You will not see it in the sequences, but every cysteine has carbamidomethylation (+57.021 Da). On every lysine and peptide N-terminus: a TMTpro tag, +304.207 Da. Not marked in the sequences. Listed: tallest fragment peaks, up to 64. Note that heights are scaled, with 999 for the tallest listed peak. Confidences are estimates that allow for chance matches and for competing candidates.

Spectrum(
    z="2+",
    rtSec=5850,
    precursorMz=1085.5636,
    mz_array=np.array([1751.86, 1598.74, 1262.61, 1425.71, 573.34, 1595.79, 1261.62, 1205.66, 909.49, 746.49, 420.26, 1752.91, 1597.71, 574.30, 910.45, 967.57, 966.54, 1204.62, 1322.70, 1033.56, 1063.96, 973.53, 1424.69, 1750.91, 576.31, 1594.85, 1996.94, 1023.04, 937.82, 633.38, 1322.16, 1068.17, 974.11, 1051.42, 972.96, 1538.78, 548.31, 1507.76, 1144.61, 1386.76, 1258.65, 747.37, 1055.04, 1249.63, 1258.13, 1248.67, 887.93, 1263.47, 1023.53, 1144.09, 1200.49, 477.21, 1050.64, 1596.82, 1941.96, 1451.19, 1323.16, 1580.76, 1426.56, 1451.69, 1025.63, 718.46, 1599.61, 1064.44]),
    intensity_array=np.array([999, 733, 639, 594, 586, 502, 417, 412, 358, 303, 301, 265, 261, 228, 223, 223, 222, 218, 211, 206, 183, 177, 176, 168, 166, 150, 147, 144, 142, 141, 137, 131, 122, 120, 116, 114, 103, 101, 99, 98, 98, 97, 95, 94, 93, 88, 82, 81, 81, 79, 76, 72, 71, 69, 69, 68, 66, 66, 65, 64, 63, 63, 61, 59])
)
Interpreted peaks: y(4) (573.34) | y(9) (1050.64) | y(11) (1204.62) | y(12) (1261.62) | y(13) (1424.69) | y(15) (1594.85) | y(17) (1750.91) | b(1) (420.26) | b(2) (477.21) | b(3) (576.31) | b(4) (633.38) | b(5) (746.49) | b(6) (909.49) | b(7) (966.54) | b(11) (1248.67) | b(14) (1597.71) | y(9)-17 (1033.56) | b(14)-17 (1580.76) | a(3) (548.31) | a(5) (718.46) | y(4) isotope (574.30) | b(5) isotope (747.37) | b(6) isotope (910.45)
Candidates, best first:
- DGVGLYGPGGASFDWLVR, high
PTMs: only the fixed ones; Mass error: -2.4 ppm; Intensity explained: 38%; Bond coverage: 10 of 17; Measured neutral mass: 2169.113 Da; Order not shown by the fragments: P8-G9, G10-A11, S12-D14, W15-R18

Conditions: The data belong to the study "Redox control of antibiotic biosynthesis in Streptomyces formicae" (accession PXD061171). The sample material stems from Streptomyces formicae. The sample: material: whole-cell biomass; medium: SFM agar; time: 5 days growth. Cleaved with trypsin. MS2 spectra: CID, acquired on Orbitrap Eclipse. Fragment m/z values are accurate only to about 0.5.